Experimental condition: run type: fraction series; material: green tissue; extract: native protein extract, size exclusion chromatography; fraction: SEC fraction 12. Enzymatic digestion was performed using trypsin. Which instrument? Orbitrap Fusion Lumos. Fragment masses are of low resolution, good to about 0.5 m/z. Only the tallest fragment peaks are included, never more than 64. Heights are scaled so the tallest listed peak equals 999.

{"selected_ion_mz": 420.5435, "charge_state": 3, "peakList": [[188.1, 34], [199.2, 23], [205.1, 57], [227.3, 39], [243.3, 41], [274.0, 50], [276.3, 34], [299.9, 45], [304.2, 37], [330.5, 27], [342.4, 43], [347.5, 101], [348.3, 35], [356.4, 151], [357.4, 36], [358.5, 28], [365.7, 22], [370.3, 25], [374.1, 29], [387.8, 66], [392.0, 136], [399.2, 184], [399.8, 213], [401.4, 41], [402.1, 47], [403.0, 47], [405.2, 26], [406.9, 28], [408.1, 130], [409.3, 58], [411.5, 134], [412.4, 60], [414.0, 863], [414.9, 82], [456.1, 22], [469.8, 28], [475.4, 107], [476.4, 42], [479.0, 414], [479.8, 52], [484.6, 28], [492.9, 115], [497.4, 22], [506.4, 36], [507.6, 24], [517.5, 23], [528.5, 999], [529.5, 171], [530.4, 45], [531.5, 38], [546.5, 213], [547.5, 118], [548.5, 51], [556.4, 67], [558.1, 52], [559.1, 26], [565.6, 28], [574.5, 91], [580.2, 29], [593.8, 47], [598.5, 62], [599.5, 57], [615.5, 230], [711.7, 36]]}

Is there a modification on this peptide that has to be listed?
Yep: oxidation on M2.

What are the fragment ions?
b2 (205.1), b3 (304.2), y7^2 (414.0), y8^2 (479.0), y9^2 (528.5), b5 (546.5)

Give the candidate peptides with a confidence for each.
GM(+15.99)VELNDGRPR
Estimated confidence: 95%
Alternative assignments: none close

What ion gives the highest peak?
m/z 528.5 is y9^2: the last 9 residues (VELNDGRPR), charge 2+.

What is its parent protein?
E1 ubiquitin-activating enzyme (SELMODRAFT_161306, D8T5S9), residues 261 to 271 (not unique: other genes encoding it, 1).